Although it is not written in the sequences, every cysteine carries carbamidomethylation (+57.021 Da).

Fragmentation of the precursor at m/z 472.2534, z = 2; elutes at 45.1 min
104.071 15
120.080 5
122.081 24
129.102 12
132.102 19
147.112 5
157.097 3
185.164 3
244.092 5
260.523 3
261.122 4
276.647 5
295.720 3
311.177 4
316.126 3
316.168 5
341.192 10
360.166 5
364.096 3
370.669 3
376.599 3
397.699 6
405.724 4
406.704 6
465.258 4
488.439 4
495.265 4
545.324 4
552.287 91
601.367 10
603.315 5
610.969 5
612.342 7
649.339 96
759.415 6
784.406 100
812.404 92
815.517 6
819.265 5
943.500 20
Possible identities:
1. SPRPGGPYL | very high
Modified residues: none | Elemental formula: C43H66N12O12 | Theoretical neutral mass: 942.4923 Da | Intensity explained: 77% | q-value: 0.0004 | From protein: Mastermind-like protein 1 (MAML1, Q92585) | Order not shown by the fragments: S1-P2, P4-G5
Assignments: 132.10 y1 +L, 603.32 y6, 759.42 y7 +R, 341.19 b3 +SPR, 495.27 b5 +PG, 552.29 b6 +G, 276.65 b6++, 649.34 b7 +P, 812.40 b8 +Y, 406.70 b8++, 316.17 b7-H2O++, 397.70 b8-H2O++, 157.10 a2, 784.41 a8, 943.50 prec, 261.12 internal PY, 465.26 internal PRPGG

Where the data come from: Taxon: Homo sapiens. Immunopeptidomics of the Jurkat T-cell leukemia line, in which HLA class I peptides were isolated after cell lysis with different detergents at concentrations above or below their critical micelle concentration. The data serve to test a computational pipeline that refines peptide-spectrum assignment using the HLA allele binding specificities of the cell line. Sample conditions: strain: Jurkat; material: cells; health: T-cell acute lymphoblastic leukemia; treatment: lysis with sodium deoxycholate; dose: 0.25% (w/v); extract: HLA class I immunoprecipitation (W6/32); fraction: pooled odd fractions. Data were acquired on peptides that had not been treated with a protease. Instrument = Orbitrap Fusion Lumos.